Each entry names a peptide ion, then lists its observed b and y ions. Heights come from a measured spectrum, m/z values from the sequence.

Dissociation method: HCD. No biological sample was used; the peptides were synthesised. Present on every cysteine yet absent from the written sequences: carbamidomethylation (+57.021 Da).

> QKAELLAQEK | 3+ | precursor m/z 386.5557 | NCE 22
(147.113 3) [y1]
(238.129 6) [y4^2]
(276.155 8) [y2]
(285.666 7) [b5^2]
(294.671 12) [y5^2]
(342.208 3) [b6^2]
(351.213 1) [y6^2]
(404.214 9) [y3]
(457.241 7) [b4]
(475.251 100) [y4]
(515.301 3) [y9^2]
(570.325 18) [b5]
(588.335 31) [y5]
(683.409 1) [b6]
(701.419 3) [y6]
(901.499 2) [y8]

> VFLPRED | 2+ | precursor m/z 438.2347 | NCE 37
(134.045 1) [y1]
(247.144 28) [b2]
(419.188 6) [y3]
(516.241 100) [y4]
(629.325 76) [y5]
(776.394 52) [y6]

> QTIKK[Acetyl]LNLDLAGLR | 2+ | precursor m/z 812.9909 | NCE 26
(175.119 17) [y1]
(230.114 15) [b2]
(288.203 2) [y2]
(343.198 10) [b3]
(345.224 17) [y3]
(416.262 11) [y4]
(471.293 10) [b4]
(529.346 47) [y5]
(641.398 18) [b5]
(641.896 59) [y11^2]
(644.373 22) [y6]
(698.438 53) [y12^2]
(748.962 15) [y13^2]
(754.482 16) [b6]
(757.457 16) [y7]
(871.500 69) [y8]
(984.584 100) [y9]
(1096.636 15) [b9]
(1154.689 96) [y10]
(1280.757 3) [b11]
(1282.784 49) [y11]
(1395.868 15) [y12]

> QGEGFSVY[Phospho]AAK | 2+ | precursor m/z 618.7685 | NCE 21
(147.113 10) [y1]
(186.087 6) [b2]
(218.150 6) [y2]
(289.187 10) [y3]
(315.130 12) [b3]
(372.151 2) [b4]
(433.196 4) [y7^2]
(461.707 9) [y8^2]
(519.220 5) [b5]
(526.228 10) [y9^2]
(532.217 31) [y4]
(554.739 2) [y10^2]
(631.285 21) [y5]
(718.317 100) [y6]
(865.386 14) [y7]
(922.407 29) [y8]
(1051.450 6) [y9]
(1090.424 5) [b10]
(1108.471 5) [y10]